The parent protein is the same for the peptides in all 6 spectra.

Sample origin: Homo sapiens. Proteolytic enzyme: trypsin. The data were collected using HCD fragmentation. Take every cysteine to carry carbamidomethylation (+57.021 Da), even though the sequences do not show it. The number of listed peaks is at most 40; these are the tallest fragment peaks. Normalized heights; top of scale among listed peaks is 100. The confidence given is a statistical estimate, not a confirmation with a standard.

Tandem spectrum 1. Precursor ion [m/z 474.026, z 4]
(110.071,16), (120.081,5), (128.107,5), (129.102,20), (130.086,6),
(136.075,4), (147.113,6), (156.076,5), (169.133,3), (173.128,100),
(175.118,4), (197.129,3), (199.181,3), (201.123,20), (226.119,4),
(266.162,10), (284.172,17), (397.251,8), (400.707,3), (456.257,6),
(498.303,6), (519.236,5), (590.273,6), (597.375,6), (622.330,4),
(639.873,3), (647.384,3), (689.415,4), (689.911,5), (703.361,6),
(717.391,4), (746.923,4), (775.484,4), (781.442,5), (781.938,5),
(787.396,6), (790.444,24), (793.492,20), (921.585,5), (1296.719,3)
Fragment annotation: imm H (110.071); y1-H2O (129.102); y1-NH3 (130.086); y1 (147.113); int. PV-CO (169.133); a2 (173.128); int. PV (197.129); b2 (201.123); y2-H2O (266.162); y2 (284.172); y3 (397.251); y4 (498.303); y5 (597.375); y11 2+ (639.873); int. PVVTIH (647.384); y12 2+ (689.415); y12 2+ 13C (689.911); y13 2+ (746.923); y7-H2O (775.484); y14-H2O 2+ (781.442); y14-NH3 2+ (781.938); y14 2+ (790.444); y7 (793.492); y8 (921.585); b12 (1296.719)
Rank 1: ISISDVDNKKPVVTIHK
Chance of being right: 99%
Runners-up: none

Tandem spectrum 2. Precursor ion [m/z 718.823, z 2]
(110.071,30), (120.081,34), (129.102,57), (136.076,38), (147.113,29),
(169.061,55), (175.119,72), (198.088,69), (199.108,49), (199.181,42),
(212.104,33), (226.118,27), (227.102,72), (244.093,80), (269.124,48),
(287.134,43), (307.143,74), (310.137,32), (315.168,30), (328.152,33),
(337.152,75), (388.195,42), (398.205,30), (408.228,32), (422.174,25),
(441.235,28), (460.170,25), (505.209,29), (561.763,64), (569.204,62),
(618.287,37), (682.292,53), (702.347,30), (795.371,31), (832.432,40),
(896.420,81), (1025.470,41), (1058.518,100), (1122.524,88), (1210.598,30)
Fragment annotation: y1-H2O (129.102); y1 (147.113); b2-H2O (169.061); int. GAP (226.118); b3 (244.093); y2 (307.143); int. PET (328.152); y3 (422.174); int. PETL (441.235); y4-CH4SO (505.209); y9 2+ (561.763); y4 (569.204); y5 (682.292); y6 (795.371); y7 (896.420); y8 (1025.470); y9-CH4SO (1058.518); y9 (1122.524)
Rank 1: EGGAPETLLM[+15.9949]DCK
Chance of being right: 99%
Runners-up: none

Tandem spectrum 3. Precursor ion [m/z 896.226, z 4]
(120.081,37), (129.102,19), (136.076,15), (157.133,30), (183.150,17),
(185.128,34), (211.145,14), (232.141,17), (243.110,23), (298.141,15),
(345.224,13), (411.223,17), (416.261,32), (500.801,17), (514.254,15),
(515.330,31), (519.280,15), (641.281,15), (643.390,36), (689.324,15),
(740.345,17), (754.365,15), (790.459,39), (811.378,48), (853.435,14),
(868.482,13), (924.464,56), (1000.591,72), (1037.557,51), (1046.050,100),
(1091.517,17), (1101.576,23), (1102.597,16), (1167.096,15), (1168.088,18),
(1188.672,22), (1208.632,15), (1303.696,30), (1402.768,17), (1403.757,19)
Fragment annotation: imm F (120.081); a2 (157.133); int. PL-CO (183.150); b2 (185.128); int. PL (211.145); y2 (232.141); int. NQ (243.110); int. PEA (298.141); y3 (345.224); int. PEAI (411.223); y4 (416.261); y9 2+ (500.801); b5 (514.254); y5 (515.330); y6 (643.390); b7 (740.345); y7 (790.459); b8 (811.378); b9 (924.464); y9 (1000.591); b10 (1037.557); y20 2+ (1046.050); y21-NH3 2+ (1101.576); y22 2+ (1167.096); y11 (1188.672); y12 (1303.696); y13 (1402.768)
Rank 1: LAVDDPEAILLVNQPGSDGFKVDSTPLFQVALGR
Chance of being right: 99%
Runners-up: none

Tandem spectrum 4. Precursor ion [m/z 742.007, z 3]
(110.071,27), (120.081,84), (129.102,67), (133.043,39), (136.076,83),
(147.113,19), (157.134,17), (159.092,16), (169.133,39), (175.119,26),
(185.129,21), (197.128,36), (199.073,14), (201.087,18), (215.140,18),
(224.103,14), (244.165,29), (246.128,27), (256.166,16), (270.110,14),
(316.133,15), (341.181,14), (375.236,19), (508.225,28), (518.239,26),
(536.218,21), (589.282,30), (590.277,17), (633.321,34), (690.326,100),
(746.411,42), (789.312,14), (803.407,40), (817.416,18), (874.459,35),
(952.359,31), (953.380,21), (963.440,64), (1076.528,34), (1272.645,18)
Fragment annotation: y1-H2O (129.102); imm C(cam) (133.043); imm Y (136.076); y1 (147.113); int. PV-CO (169.133); int. PV (197.128); b2-H2O (199.073); int. AE (201.087); int. IT (215.140); y2 (244.165); b3-H2O (270.110); int. PMS (316.133); y3-NH3 (341.181); y4 (518.239); int. PMSGY (536.218); y5 (589.282); y6 (690.326); b8 (789.312); y7 (803.407); b9 (952.359); y8 (963.440); y9 (1076.528); y11 (1272.645)
Rank 1: ESAEPMSGYPVICITACNPK
Chance of being right: 99%
Runners-up: none

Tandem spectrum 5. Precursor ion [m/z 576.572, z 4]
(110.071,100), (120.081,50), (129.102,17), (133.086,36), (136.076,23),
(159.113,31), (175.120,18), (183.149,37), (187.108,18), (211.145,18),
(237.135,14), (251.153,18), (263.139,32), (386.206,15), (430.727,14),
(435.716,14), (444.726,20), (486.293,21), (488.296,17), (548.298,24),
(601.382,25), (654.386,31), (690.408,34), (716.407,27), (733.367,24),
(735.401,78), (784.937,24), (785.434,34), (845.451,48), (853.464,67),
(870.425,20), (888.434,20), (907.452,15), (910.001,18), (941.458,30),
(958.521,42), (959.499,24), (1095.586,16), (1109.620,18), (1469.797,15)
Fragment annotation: imm H (110.071); imm F (120.081); a2 (159.113); y1 (175.120); b2 (187.108); int. HV (237.135); int. LH (251.153); int. SGQI (386.206); y4 (488.296); y9 2+ (548.298); y5 (601.382); y6 (716.407); b7 (735.401); y14 2+ (784.937); b15-H2O 2+ (785.434); y7 (845.451); y15 2+ (853.464); y16 2+ (910.001); y8 (958.521); y9 (1095.586); y13 (1469.797)
Rank 1: VSGQILHVGGLFHLEDIKQGR
Chance of being right: 99%
Runners-up: none

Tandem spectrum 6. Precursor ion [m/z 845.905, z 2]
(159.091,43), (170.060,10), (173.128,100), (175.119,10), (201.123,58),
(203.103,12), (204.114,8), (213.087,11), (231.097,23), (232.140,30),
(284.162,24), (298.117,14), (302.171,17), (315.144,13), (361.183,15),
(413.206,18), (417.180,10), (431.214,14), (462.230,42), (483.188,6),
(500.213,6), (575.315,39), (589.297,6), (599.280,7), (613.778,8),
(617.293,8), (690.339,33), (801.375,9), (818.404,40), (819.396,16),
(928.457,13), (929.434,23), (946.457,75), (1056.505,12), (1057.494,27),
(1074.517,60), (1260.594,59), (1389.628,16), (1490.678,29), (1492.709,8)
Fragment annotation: imm W (159.091); a2 (173.128); y1 (175.119); b2 (201.123); int. TE-CO (203.103); int. TE-H2O (213.087); int. TE (231.097); y2 (232.140); b3-H2O (284.162); b3 (302.171); int. WQ (315.144); y3 (361.183); b4-H2O (413.206); b4 (431.214); y4 (462.230); int. QQQD (500.213); y5 (575.315); a5 (589.297); b5-H2O (599.280); b5 (617.293); y6 (690.339); y7-NH3 (801.375); y7 (818.404); y8-H2O (928.457); y8-NH3 (929.434); y8 (946.457); y9-H2O (1056.505); y9-NH3 (1057.494); y9 (1074.517); y10 (1260.594); y11 (1389.628); y12 (1490.678)
Rank 1: TVTEWQQQDITEGR
Chance of being right: 99%
Runners-up: none

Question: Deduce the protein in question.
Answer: FRAS1-related extracellular matrix protein 2 (FREM2, Q5SZK8).